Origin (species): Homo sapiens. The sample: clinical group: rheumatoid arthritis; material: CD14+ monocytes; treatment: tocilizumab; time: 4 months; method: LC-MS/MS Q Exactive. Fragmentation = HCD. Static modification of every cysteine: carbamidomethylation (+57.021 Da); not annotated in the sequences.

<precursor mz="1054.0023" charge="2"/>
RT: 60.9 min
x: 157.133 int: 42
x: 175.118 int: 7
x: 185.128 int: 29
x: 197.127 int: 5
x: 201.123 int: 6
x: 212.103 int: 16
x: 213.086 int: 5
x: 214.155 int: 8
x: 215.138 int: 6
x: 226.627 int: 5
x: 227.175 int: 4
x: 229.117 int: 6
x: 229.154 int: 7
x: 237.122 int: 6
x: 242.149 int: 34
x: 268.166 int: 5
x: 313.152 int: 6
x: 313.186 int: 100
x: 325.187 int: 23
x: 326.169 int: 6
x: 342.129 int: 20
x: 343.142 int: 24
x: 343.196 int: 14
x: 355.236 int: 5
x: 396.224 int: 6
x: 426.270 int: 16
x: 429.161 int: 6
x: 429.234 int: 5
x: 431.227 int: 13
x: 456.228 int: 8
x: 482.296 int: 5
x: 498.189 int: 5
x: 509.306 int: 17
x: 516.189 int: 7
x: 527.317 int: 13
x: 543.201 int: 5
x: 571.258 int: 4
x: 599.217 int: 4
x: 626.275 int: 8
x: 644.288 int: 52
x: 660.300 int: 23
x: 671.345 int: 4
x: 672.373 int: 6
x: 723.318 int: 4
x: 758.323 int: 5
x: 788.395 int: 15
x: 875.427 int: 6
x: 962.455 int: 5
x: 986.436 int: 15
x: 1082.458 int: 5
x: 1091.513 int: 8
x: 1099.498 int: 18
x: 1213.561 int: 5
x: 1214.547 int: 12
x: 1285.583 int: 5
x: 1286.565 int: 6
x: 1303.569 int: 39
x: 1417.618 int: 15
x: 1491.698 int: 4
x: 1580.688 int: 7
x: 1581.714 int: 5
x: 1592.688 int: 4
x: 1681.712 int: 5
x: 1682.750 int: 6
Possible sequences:
- AIQLTYNPDESSKPNMIDA (confidence 99%)
Mods: none; Formula: C90H143N23O33S; Error: -1.8 ppm; Share of listed intensity explained: 74%; From protein: Fibrinogen gamma chain (FGG, P02679); Location: 89-107; Species: Homo sapiens; Neutral mass: 2105.990 Da; Stretches of unproven order: A1-I2, P8-E10, P14-A19
Peak assignments: 313.186 b3; 644.288 internal PDESSK; 157.133 a2; 1303.569 y12; 242.149 internal IQ; 185.128 b2; 343.142 internal PNM; 660.300 y6; 325.187 internal QLT-H2O; 342.129 internal PDE; 509.306 b5-H2O; 426.270 b4; 212.103 internal NP; 1417.618 y13; 788.395 y7; 343.196 internal QLT; 527.317 b5; 456.228 internal PNMI; 214.155 internal IQ-CO; 1580.688 y14; 516.189 internal PDESS; 1286.565 y12-NH3; 201.123 internal ID-CO; 672.373 b6-H2O; 229.117 internal ID; 215.138 internal LT; 429.161 internal PDES; 875.427 y8; 197.127 internal LT-H2O; 962.455 y9; 213.086 internal PD; 355.236 internal IQL